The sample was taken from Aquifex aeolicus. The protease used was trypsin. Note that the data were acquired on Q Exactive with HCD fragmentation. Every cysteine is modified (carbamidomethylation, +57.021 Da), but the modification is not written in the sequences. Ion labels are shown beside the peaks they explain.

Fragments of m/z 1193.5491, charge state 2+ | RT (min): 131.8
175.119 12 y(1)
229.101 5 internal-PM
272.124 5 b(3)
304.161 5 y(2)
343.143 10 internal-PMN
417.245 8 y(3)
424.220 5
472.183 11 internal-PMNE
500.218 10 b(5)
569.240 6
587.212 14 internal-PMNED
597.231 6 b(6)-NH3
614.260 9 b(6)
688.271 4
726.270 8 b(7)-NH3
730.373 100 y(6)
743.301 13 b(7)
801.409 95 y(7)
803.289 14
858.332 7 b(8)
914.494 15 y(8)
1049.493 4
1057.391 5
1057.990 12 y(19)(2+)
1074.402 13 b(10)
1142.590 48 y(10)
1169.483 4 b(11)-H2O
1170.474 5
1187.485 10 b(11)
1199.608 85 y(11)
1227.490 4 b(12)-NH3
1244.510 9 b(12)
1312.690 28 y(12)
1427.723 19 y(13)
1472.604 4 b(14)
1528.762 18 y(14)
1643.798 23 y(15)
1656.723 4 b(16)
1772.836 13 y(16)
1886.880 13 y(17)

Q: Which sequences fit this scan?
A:
1. VGDPMNEDTDLGPMIAPSELER [near certain, 99%]

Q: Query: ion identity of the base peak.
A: What appears at m/z 730.373 is y(6), namely the last 6 residues (PSELER), charge 1+.

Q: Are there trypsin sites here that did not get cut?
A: No missed cleavages.

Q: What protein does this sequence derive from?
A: Aldehyde dehydrogenase (aldH1, O66573), residues 310 to 331.